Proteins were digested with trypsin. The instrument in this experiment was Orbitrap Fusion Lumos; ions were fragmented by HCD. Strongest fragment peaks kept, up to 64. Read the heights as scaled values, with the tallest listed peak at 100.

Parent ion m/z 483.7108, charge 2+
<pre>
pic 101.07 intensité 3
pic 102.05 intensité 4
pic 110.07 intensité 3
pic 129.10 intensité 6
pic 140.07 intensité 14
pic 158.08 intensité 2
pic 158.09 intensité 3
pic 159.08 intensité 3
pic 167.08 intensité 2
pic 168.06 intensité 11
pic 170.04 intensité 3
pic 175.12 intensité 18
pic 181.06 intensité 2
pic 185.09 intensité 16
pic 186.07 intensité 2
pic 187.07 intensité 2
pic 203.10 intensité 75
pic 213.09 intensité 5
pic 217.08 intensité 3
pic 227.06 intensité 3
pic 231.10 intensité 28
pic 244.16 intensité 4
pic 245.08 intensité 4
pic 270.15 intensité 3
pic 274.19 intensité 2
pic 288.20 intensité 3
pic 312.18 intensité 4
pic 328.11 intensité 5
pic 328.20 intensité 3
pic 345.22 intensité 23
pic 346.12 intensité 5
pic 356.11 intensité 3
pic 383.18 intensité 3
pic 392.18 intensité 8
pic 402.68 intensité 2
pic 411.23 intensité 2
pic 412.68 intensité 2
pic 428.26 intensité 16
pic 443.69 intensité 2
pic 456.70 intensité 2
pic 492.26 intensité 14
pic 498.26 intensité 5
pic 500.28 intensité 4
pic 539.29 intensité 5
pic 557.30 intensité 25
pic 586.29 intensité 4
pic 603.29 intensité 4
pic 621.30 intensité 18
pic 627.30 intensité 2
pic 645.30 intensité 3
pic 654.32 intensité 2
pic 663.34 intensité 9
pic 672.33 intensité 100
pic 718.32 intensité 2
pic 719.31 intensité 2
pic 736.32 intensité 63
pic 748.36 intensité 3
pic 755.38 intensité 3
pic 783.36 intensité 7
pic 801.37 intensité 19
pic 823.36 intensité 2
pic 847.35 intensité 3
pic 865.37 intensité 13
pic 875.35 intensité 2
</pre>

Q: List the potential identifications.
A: TEDEM[Oxidation]GLR, probability 99%

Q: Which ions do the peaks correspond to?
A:
| m/z | ion |
|---|---|
| 175.12 | y1+ +R |
| 288.20 | y2+ +L |
| 345.22 | y3+ +G |
| 492.26 | y4+ +M[Oxidation] |
| 621.30 | y5+ +E |
| 736.32 | y6+ +D |
| 865.37 | y7+ +E |
| 231.10 | b2+ +TE |
| 346.12 | b3+ +D |
| 158.09 | y1-NH3+ |
| 328.20 | y3-NH3+ |
| 428.26 | y4-CH4SO+ |
| 557.30 | y5-CH4SO+ |
| 603.29 | y5-H2O+ |
| 672.33 | y6-CH4SO+ |
| 718.32 | y6-H2O+ |
| 801.37 | y7-CH4SO+ |
| 847.35 | y7-H2O+ |
| 213.09 | b2-H2O+ |
| 328.11 | b3-H2O+ |
| 203.10 | a2+ |
| 217.08 | internal ED-CO |
| 227.06 | internal ED-H2O |
| 245.08 | internal ED |
| 102.05 | immonium E |

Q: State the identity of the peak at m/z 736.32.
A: m/z 736.32 is y6+: the last 6 residues (DEMGLR), charge 1+.

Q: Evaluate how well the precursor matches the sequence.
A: Calculated m/z 483.7135 implies an error of -5.5 ppm.

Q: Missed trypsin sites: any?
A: No.

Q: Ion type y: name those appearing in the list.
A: y1, y2, y3, y4, y5, y6 and y7.